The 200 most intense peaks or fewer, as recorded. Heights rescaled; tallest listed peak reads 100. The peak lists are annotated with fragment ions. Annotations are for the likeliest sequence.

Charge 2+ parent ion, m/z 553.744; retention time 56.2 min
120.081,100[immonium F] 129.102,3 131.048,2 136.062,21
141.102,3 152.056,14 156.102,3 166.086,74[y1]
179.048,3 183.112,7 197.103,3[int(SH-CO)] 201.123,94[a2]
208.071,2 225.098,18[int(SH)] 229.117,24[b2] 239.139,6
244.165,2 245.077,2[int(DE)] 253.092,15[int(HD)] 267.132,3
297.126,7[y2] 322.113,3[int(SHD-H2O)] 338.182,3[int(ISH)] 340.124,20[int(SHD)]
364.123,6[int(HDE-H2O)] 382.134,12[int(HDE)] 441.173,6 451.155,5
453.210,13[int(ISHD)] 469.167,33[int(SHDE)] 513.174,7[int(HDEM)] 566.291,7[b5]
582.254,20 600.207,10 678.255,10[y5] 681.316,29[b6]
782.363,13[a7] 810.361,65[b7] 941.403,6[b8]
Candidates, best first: {"DLISHDEMF": "secure"}
Modifications: none
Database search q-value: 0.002
Protein: Translationally-controlled tumor protein (TPT1, P13693)
Measured neutral mass: 1105.473 Da
Order taken from the database: D1-L2, I3-S4

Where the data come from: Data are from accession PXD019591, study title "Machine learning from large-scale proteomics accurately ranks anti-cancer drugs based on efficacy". The origin of the sample is Homo sapiens. Enzyme: trypsin. Instrument | Q Exactive Plus.